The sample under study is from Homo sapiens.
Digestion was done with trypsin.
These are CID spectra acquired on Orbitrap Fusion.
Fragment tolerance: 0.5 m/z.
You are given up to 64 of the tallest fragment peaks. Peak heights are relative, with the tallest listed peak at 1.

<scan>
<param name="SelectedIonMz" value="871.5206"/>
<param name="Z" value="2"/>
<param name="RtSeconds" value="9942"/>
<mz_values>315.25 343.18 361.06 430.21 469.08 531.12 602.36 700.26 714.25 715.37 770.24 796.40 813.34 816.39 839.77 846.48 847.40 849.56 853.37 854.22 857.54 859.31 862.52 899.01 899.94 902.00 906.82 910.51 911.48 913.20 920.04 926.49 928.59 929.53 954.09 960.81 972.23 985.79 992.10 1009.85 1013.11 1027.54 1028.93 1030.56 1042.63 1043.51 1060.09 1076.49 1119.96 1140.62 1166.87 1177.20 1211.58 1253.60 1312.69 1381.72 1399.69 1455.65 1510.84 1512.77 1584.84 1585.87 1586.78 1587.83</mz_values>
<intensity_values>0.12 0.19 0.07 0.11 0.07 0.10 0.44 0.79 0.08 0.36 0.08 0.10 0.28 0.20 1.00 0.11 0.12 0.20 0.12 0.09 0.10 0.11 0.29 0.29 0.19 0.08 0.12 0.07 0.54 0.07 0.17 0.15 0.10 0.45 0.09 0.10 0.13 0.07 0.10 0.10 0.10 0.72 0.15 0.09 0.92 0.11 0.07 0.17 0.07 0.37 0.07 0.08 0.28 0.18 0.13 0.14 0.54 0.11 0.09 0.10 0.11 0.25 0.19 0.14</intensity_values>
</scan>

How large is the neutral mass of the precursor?
From (m/z − 1.00728) × 2 we get 1741.027 Da.

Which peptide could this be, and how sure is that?
#1 (+229.16)-LSTAITLLPLEEGR - 99%

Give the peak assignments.
361.06  y3
700.26  y6
813.34  y7
926.49  y8
1027.54  y9
1140.62  y10
1211.58  y11
1312.69  y12
1399.69  y13
343.18  b1
430.21  b2
531.12  b3
602.36  b4
715.37  b5
816.39  b6
929.53  b7
1042.63  b8
1510.84  b12
796.40  y7-NH3
911.48  b7-H2O
315.25  a1
1381.72  b11 or y13-H2O
862.52  precursor-H2O++
1043.51  b8 iso1

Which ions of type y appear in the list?
y3, y6, y7, y8, y9, y10, y11, y12 and y13.